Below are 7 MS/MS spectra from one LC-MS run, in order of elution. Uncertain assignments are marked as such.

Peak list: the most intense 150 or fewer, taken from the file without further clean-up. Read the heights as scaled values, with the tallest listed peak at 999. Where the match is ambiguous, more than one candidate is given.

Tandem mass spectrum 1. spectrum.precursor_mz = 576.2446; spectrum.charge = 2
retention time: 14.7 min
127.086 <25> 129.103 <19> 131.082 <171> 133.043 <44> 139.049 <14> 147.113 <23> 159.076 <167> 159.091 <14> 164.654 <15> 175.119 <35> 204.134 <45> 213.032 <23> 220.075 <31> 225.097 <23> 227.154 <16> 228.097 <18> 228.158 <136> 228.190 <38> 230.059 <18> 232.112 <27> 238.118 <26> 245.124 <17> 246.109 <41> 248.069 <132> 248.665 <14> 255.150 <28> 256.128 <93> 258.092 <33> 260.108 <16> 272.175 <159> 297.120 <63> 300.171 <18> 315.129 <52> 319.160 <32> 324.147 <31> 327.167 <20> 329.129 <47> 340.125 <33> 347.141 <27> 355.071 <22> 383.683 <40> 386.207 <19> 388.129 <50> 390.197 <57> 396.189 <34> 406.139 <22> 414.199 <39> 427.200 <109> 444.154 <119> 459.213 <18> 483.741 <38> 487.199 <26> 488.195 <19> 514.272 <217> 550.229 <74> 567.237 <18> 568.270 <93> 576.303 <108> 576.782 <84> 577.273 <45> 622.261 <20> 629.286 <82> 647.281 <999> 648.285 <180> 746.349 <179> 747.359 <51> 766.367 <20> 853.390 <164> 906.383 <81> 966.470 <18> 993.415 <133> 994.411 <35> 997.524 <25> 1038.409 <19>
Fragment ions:
147.113 → y1 +K
204.134 → y2 +G
319.160 → y3 +D
390.197 → y4 +A
550.229 → y5 +C[Carbamidomethyl]
647.281 → y6 +P
324.147 → y6(2+)
746.349 → y7 +V
906.383 → y8 +C[Carbamidomethyl]
993.415 → y9 +S
159.076 → b2 +SA
246.109 → b3 +S
406.139 → b4 +C[Carbamidomethyl]
129.103 → y1-H2O
228.097 → b3-H2O
388.129 → b4-H2O
487.199 → b5-H2O
131.082 → a2
567.237 → parent-H2O(2+)
220.075 → SC[Carbamidomethyl]-CO internal
230.059 → SC[Carbamidomethyl]-H2O internal
232.112 → C[Carbamidomethyl]V-CO internal
248.069 → SC[Carbamidomethyl] internal
258.092 → PC[Carbamidomethyl] internal
260.108 → C[Carbamidomethyl]V internal
329.129 → PC[Carbamidomethyl]A internal
347.141 → SC[Carbamidomethyl]V internal
444.154 → PC[Carbamidomethyl]AD internal
133.043 → immonium C(cam)
648.285 → y6 iso1
747.359 → y7 iso1
994.411 → y9 iso1
Suggested sequence: SASC[Carbamidomethyl]VPC[Carbamidomethyl]ADGK (0.99)
Mass error: -0.0 ppm
Share of listed intensity explained: 58%
Residues the ladder does not order: S1-A2

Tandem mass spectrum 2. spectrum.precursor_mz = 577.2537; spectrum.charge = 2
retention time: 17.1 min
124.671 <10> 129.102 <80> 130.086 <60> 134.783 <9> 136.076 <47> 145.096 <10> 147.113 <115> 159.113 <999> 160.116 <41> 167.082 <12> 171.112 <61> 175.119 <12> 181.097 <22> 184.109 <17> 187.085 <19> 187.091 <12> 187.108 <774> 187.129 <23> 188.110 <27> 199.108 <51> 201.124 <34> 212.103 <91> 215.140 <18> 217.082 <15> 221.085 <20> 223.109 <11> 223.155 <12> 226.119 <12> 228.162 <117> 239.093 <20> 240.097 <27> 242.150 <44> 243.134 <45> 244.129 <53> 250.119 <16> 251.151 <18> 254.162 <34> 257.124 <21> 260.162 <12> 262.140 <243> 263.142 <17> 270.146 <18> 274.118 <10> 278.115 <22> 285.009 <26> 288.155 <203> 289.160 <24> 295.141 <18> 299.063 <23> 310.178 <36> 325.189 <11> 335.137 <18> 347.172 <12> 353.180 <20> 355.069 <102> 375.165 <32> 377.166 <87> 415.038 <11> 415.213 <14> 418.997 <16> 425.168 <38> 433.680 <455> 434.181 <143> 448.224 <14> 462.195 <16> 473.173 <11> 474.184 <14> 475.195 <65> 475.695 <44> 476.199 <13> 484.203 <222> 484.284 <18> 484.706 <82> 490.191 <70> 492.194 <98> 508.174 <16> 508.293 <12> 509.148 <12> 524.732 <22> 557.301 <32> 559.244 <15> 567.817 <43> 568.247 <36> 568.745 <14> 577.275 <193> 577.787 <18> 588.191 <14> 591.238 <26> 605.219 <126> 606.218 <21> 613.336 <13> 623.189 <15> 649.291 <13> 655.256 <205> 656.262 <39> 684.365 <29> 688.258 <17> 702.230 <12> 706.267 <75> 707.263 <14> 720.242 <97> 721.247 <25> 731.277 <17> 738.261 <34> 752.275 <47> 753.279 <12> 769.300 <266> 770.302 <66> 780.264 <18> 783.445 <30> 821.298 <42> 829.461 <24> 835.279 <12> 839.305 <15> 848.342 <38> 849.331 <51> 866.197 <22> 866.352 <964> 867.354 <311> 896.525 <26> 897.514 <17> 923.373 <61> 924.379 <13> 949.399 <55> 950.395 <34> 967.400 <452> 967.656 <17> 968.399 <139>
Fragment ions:
147.113 → y1 +K
262.140 → y2 +D
377.166 → y3 +D
492.194 → y4 +D
655.256 → y5 +Y
769.300 → y6 +N
866.352 → y7 +P
433.680 → y7(2+)
967.400 → y8 +T
484.203 → y8(2+)
187.108 → b2 +SV
288.155 → b3 +T
129.102 → y1-H2O
130.086 → y1-NH3
244.129 → y2-H2O
474.184 → y4-H2O
752.275 → y6-NH3
848.342 → y7-H2O
849.331 → y7-NH3
425.168 → y7-NH3(2+)
475.195 → y8-H2O(2+)
524.732 → y9-H2O(2+)
270.146 → b3-H2O
159.113 → a2
260.162 → a3
568.247 → parent-H2O(2+)
171.112 → TP-CO internal
181.097 → TP-H2O internal
184.109 → PN-CO internal
199.108 → TP internal
201.124 → VT internal
212.103 → PN internal
250.119 → NY-CO internal
278.115 → NY internal
375.165 → PNY internal
490.191 → PNYD internal
509.148 → YDDD internal
605.219 → PNYDD internal
720.242 → PNYDDD internal
136.076 → immonium Y
160.116 → a2 iso1
188.110 → b2 iso1
263.142 → y2 iso1
289.160 → b3 iso1
434.181 → y7(2+) iso1
475.695 → y8-H2O(2+) iso1
476.199 → y8-H2O(2+) iso2
484.706 → y8(2+) iso1
568.745 → parent-H2O(2+) iso1
606.218 → PNYDD internal iso1
656.262 → y5 iso1
721.247 → PNYDDD internal iso1
753.279 → y6-NH3 iso1
770.302 → y6 iso1
867.354 → y7 iso1
968.399 → y8 iso1
Suggested sequence: SVTPNYDDDK (0.99)
Mass error: -0.6 ppm
Share of listed intensity explained: 79%
Residues the ladder does not order: S1-V2

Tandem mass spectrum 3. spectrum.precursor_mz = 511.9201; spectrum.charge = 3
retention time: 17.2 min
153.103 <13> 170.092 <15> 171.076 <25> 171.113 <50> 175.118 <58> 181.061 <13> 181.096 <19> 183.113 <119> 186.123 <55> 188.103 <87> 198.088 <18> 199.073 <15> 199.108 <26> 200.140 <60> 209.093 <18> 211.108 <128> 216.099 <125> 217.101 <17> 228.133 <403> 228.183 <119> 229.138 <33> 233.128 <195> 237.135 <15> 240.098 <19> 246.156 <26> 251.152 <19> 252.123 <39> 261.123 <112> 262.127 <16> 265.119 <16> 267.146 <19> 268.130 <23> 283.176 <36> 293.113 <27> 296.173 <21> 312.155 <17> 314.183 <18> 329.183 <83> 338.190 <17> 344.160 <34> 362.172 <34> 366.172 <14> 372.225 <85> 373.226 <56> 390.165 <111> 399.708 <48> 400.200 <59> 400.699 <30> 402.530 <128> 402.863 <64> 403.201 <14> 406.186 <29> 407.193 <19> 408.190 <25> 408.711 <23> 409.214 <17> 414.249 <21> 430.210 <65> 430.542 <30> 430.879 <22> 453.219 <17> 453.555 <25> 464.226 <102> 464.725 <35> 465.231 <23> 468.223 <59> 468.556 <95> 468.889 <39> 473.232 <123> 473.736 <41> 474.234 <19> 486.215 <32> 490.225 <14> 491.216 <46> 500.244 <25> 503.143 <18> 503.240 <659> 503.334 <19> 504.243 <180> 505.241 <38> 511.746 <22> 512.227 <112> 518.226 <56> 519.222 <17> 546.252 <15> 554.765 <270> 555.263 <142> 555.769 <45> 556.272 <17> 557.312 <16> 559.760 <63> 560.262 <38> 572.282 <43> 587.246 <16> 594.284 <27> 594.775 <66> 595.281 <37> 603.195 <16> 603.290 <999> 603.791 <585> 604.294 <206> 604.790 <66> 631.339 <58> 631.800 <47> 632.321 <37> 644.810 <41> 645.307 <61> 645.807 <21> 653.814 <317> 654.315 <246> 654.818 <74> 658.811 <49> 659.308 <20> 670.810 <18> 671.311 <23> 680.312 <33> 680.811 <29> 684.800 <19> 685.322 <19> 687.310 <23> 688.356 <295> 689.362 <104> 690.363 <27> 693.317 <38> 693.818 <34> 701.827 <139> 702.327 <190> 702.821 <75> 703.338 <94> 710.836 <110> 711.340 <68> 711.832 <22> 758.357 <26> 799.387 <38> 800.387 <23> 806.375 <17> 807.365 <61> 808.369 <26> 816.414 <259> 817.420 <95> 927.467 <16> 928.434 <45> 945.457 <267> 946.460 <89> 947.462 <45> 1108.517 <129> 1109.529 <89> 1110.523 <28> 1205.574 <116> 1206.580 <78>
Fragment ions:
175.118 → y1 +R
246.156 → y2 +A
406.186 → y3 +C[Carbamidomethyl]
503.240 → y4 +P
252.123 → y4(2+)
631.339 → y5 +K
688.356 → y6 +G
816.414 → y7 +Q
408.711 → y7(2+)
945.457 → y8 +E
473.232 → y8(2+)
1108.517 → y9 +Y
554.765 → y9(2+)
1205.574 → y10 +P
603.290 → y10(2+)
402.530 → y10(3+)
653.814 → y11(2+) +T
710.836 → y12(2+) +N
228.133 → b2 +IN
329.183 → b3 +T
486.215 → y4-NH3
799.387 → y7-NH3
400.200 → y7-NH3(2+)
928.434 → y8-NH3
464.226 → y8-H2O(2+)
546.252 → y9-NH3(2+)
594.284 → y10-H2O(2+)
594.775 → y10-NH3(2+)
645.307 → y11-NH3(2+)
701.827 → y12-H2O(2+)
702.327 → y12-NH3(2+)
211.108 → b2-NH3
312.155 → b3-NH3
671.311 → b12-H2O(2+)
200.140 → a2
171.113 → TP-CO internal
181.096 → TP-H2O internal
186.123 → GK internal
188.103 → NT-CO internal
198.088 → NT-H2O internal
199.108 → TP internal
216.099 → NT internal
233.128 → PY-CO internal
261.123 → PY internal
265.119 → YE-CO internal
283.176 → GKP internal
293.113 → YE internal
314.183 → QGK internal
344.160 → TPY-H2O internal
362.172 → TPY internal
390.165 → PYE internal
491.216 → TPYE internal
518.226 → PYEQ internal
703.338 → PYEQGK internal
217.101 → NT internal iso1
229.138 → b2 iso1
262.127 → PY internal iso1
400.699 → y7-NH3(2+) iso1
402.863 → y10(3+) iso1
403.201 → y10(3+) iso2
409.214 → y7(2+) iso1
464.725 → y8-H2O(2+) iso1
465.231 → y8-H2O(2+) iso2
473.736 → y8(2+) iso1
474.234 → y8(2+) iso2
504.243 → y4 iso1
555.263 → y9(2+) iso1
555.769 → y9(2+) iso2
556.272 → y9(2+) iso3
595.281 → y10-NH3(2+) iso1
603.791 → y10(2+) iso1
604.294 → y10(2+) iso2
604.790 → y10(2+) iso3
645.807 → y11-NH3(2+) iso1
654.315 → y11(2+) iso1
654.818 → y11(2+) iso2
689.362 → y6 iso1
690.363 → y6 iso2
711.340 → y12(2+) iso1
800.387 → y7-NH3 iso1
817.420 → y7 iso1
946.460 → y8 iso1
947.462 → y8 iso2
1109.529 → y9 iso1
1206.580 → y10 iso1
Suggested sequence: INTPYEQGKPC[Carbamidomethyl]AR (0.75)

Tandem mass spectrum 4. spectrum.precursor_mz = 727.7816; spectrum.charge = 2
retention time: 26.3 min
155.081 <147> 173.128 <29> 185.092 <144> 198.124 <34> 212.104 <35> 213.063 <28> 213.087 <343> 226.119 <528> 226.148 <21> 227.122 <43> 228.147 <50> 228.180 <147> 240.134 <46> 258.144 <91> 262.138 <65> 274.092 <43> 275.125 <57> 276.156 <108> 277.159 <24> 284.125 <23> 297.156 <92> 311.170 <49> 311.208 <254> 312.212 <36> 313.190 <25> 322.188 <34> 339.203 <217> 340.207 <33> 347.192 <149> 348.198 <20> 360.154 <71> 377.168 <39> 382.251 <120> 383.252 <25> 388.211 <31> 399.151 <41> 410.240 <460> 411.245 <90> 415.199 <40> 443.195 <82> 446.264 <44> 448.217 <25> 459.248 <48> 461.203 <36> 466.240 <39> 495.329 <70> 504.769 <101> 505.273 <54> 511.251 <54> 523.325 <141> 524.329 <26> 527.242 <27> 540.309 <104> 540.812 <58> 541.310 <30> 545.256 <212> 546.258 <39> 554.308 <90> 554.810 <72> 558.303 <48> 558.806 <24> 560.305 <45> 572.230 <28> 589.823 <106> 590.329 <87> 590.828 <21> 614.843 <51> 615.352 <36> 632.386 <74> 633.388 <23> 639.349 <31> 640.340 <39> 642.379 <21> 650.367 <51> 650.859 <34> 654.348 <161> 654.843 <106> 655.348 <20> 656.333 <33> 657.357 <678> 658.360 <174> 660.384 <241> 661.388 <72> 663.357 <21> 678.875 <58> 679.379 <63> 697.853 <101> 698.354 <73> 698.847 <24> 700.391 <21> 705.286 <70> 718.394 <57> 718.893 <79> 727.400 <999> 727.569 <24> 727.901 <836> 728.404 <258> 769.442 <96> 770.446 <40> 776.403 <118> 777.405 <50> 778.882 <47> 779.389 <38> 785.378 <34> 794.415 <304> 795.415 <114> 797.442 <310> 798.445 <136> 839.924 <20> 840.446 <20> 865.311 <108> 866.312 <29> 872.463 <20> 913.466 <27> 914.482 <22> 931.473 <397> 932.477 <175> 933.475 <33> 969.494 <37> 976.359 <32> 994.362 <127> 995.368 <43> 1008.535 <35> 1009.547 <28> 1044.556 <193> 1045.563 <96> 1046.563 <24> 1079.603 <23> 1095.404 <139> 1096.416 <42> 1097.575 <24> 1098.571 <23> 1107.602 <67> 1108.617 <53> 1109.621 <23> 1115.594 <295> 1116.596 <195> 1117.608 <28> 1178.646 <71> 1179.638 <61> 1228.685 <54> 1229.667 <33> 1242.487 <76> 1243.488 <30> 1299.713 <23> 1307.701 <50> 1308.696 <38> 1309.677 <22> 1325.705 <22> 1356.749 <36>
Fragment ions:
262.138 → y2 +DK
377.168 → y3 +D
545.256 → y5 +PA
705.286 → y6 +C[Carbamidomethyl]
865.311 → y7 +C[Carbamidomethyl]
994.362 → y8 +E
1095.404 → y9 +T
1242.487 → y10 +F
213.087 → b2 +[Delta:H(2)C(2)]-AD
360.154 → b3 +F
461.203 → b4 +T
527.242 → y5-H2O
976.359 → y8-H2O
443.195 → b4-H2O
572.230 → b5-H2O
185.092 → a2
546.258 → y5 iso1
866.312 → y7 iso1
995.368 → y8 iso1
1096.416 → y9 iso1
1243.488 → y10 iso1
Suggested sequence: [Delta:H(2)C(2)]-ADFTEC[Carbamidomethyl]C[Carbamidomethyl]PADDK (0.80)

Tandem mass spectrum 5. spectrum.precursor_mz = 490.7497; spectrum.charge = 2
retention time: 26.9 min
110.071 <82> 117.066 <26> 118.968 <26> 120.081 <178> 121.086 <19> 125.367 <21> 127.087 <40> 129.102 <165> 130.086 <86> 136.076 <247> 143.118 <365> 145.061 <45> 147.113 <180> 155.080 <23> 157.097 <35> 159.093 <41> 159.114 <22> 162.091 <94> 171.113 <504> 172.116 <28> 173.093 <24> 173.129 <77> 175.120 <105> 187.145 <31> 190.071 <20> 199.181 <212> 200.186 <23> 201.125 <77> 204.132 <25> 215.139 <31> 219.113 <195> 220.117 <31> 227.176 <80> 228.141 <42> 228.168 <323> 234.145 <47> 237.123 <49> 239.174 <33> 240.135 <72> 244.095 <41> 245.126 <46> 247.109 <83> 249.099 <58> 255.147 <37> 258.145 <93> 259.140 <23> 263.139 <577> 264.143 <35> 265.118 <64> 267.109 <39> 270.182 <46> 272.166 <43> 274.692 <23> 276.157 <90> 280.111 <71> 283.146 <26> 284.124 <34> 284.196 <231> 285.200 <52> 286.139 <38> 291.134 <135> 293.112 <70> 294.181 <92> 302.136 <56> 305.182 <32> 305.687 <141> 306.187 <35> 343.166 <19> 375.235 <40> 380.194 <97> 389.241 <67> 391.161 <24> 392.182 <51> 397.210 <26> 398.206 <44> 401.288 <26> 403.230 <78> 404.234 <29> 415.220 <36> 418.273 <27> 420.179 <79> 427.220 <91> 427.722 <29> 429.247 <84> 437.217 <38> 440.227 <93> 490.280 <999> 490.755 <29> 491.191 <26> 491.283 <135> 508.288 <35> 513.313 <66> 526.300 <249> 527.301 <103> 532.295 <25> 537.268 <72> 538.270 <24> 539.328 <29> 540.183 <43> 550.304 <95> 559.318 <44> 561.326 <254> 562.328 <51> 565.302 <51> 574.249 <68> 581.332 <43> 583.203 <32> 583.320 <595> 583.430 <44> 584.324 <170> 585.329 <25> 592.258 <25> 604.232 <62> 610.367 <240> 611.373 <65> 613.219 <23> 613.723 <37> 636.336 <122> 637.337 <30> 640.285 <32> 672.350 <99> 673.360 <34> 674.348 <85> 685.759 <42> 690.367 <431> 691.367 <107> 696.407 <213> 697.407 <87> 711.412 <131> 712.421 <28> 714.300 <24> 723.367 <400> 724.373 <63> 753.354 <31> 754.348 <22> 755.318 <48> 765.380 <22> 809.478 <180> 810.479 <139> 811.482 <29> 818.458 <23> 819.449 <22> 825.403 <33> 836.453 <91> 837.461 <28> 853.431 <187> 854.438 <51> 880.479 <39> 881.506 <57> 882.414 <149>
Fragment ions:
147.113 → y1 +K
276.157 → y2 +E
389.241 → y3 +L
561.326 → y5 +AT
690.367 → y6 +E
853.431 → y7 +Y
427.220 → y7(2+)
291.134 → b2 +[Delta:H(2)C(2)]-TY
420.179 → b3 +E
592.258 → b5 +AT
129.102 → y1-H2O
130.086 → y1-NH3
258.145 → y2-H2O
272.166 → y5-H2O(2+)
672.350 → y6-H2O
574.249 → b5-H2O
263.139 → a2
392.182 → a3
490.755 → parent(2+)
284.124 → EAT-H2O internal
302.136 → EAT internal
415.220 → EATL internal
136.076 → immonium Y
264.143 → a2 iso1
427.722 → y7(2+) iso1
562.328 → y5 iso1
691.367 → y6 iso1
854.438 → y7 iso1
Suggested sequence: [Delta:H(2)C(2)]-TYEATLEK (0.80)

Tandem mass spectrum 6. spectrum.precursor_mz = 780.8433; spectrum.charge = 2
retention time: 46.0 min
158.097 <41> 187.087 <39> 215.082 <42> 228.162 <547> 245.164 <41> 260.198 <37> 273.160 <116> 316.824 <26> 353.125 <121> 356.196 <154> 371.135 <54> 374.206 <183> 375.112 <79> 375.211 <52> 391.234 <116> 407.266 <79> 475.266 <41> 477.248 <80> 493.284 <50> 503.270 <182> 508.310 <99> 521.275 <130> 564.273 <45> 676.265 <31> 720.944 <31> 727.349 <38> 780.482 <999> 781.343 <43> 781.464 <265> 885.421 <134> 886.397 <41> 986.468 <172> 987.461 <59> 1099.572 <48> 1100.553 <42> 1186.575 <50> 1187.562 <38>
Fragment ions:
477.248 → y4
564.273 → y5 +S
727.349 → y6 +Y
885.421 → y8 +GT
986.468 → y9 +T
1186.575 → y11 +SL
215.082 → b1 +[Formyl]-W
375.112 → b2 +C[Carbamidomethyl]
676.265 → b5 +SLT
187.087 → a1
Suggested sequence: [Formyl]-WC[Carbamidomethyl]SLTGTYSGSWK (0.90)
Mass error: +0.4 ppm
Share of listed intensity explained: 16%
Residues the ladder does not order: S3-L4, G6-T7, G10-K13

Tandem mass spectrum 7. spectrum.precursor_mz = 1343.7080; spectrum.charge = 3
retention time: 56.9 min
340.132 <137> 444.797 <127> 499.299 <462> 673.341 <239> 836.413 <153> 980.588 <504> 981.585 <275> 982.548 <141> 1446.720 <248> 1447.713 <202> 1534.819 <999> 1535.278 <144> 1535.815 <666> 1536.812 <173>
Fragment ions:
499.299 → y5
980.588 → y10
1534.819 → y15
1446.720 → b14
981.585 → y10 iso1
1447.713 → b14 iso1
1535.815 → y15 iso1
1536.812 → y15 iso2
Suggested sequence: TWQAATTTLSASNLIYPIFVTDVPDDVQPIASLPGVAR as its M+1 isotope (0.60)

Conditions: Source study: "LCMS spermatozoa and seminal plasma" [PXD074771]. Sample from Equus caballus. Recorded for this sample: material: spermatozoa (semen pellet). The proteins had been digested by trypsin. Fragment spectra were generated by HCD and measured on Q Exactive HF.